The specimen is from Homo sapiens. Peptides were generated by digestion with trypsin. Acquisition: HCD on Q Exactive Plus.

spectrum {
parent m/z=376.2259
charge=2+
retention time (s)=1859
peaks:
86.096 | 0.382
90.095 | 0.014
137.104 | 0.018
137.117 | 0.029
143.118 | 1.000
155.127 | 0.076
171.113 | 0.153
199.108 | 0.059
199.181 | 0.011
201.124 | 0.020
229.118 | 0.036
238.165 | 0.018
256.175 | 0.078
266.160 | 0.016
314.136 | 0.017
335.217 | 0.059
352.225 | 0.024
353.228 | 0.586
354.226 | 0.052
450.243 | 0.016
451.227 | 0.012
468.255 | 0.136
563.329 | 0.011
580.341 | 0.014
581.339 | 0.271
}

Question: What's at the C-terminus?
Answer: Lysine [K].

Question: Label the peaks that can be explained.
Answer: y1 +K[+8.0142] = 155.13; y2 +T = 256.18; y3 +P = 353.23; y4 +D = 468.26; y5 +I = 581.34; b2 +GI = 171.11; y1-H2O = 137.12; y2-H2O = 238.17; y3-H2O = 335.22; y4-H2O = 450.24; y4-NH3 = 451.23; y5-H2O = 563.33; a2 = 143.12; internal PT = 199.11; internal ID-CO = 201.12; internal ID = 229.12; internal DPT = 314.14; imm(L/I) = 86.10

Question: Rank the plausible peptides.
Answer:
- GIIDPTK[+8.0142], very high

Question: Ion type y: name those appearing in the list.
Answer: y1, y2, y3, y4 and y5.

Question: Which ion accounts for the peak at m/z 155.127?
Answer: That's y1 at m/z 155.127, in other words the last residue (K), charge 1+.

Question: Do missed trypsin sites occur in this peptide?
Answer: Count: 0.